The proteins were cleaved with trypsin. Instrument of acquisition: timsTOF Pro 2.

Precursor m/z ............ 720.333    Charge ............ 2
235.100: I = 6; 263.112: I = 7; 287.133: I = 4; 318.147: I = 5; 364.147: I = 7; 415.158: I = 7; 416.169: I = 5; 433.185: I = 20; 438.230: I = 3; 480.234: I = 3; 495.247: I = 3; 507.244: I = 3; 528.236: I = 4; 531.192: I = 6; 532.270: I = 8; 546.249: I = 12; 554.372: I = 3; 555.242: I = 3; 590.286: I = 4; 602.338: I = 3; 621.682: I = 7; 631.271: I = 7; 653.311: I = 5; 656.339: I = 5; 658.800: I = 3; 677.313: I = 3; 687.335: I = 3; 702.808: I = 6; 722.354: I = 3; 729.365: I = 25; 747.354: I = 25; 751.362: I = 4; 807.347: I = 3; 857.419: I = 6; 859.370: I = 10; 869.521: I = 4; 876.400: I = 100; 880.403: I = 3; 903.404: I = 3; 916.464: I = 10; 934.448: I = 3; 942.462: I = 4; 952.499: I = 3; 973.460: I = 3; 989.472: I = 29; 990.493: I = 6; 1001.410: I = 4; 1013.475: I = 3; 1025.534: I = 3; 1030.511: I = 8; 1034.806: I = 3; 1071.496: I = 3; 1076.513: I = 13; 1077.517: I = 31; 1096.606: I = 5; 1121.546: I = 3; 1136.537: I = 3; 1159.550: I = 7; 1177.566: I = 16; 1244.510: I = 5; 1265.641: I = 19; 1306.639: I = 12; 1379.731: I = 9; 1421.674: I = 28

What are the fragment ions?
y4: 532.270
y6: 747.354
y7: 876.400
y8: 989.472
y8(2+): 495.247
y9: 1076.513
y10: 1177.566
b3: 364.147
b7: 807.347
y2-NH3: 287.133
y3-NH3: 416.169
y7-NH3: 859.370
y10-H2O: 1159.550
y11-H2O: 1306.639
b5-H2O: 546.249

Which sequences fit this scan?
{"DFTSLENTVEER": 0.99}

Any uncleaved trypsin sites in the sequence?
Zero missed sites.